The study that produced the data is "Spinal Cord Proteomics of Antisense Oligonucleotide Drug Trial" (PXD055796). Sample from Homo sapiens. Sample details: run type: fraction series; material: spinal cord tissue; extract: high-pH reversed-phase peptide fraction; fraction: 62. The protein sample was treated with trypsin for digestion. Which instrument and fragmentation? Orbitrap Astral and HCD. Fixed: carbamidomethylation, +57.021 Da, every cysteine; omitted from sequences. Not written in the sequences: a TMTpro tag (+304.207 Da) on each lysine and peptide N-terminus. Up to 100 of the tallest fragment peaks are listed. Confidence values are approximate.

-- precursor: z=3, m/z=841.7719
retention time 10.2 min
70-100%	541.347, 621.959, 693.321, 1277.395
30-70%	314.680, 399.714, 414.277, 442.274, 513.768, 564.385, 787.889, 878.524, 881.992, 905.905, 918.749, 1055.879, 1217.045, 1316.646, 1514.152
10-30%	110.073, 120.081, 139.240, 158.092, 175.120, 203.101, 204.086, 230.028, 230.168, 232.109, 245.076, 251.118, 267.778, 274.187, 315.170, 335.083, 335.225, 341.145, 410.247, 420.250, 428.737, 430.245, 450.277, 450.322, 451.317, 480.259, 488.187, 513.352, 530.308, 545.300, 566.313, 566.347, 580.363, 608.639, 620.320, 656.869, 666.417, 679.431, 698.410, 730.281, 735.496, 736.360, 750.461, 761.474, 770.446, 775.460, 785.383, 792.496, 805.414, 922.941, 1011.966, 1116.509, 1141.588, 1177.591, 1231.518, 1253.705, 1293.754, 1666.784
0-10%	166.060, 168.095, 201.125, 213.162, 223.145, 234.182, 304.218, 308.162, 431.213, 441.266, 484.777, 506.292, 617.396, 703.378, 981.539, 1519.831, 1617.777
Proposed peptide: HVPCVEDEDFIQALDK (firm, 99%)
Mods: only the fixed ones
Monoisotopic mass: 2522.2972 Da
Precursor error: -1.3 ppm
Share of listed intensity explained: 27%
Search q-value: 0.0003
Observed mass: 2522.294 Da
Order not shown by the fragments: P3-C4, V5-E6, D7-E8, F10-I11
Peak annotations: 110.073 = imm H, 120.081 = imm F, 399.714 = b4 2+, 414.277 = a1, 442.274 = b1, 451.317 = y1, 513.352 = a2, 513.768 = b6 2+, 541.347 = b2, 566.347 = y2, 679.431 = y3, 693.321 = b9 2+, 750.461 = y4, 805.414 = y11-NH3 2+, 878.524 = y5, 922.941 = b13 2+, 1253.705 = y8